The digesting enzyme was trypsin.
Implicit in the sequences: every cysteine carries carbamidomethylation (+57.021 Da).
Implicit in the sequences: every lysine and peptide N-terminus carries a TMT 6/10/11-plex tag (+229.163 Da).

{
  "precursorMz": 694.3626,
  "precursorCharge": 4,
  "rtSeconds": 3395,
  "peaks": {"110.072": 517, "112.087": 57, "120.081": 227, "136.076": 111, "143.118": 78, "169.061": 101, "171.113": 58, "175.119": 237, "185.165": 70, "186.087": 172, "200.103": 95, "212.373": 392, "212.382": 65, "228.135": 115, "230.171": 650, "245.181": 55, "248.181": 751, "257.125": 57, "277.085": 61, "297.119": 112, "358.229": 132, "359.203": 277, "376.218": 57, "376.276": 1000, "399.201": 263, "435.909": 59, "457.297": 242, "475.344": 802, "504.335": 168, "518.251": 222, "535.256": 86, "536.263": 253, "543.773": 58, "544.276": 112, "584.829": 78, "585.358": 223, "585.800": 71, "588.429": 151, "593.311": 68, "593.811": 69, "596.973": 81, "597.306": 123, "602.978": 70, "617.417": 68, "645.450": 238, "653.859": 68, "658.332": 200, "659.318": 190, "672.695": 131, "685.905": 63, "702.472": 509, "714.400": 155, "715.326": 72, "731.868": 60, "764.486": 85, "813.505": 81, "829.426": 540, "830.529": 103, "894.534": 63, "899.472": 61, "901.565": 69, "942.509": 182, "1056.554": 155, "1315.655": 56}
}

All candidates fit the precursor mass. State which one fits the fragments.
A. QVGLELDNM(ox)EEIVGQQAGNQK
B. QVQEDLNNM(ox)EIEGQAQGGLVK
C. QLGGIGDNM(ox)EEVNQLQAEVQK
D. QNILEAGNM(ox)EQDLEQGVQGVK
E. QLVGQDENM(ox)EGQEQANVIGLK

B
Ion matches (b and y): 4 for A, 14 for B, 4 for C, 4 for D and 3 for E.

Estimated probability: 0.99
Fragment assignments: 376.276 (y1); 475.344 (y2); 588.429 (y3); 645.450 (y4); 702.472 (y5); 830.529 (y6); 901.565 (y7); 358.229 (b1); 457.297 (b2); 585.358 (b3); 714.400 (b4); 829.426 (b5); 942.509 (b6); 1056.554 (b7); 813.505 (y6-NH3); 228.135 (int(GGL)); 257.125 (int(GQA)); 230.171 (tag ion)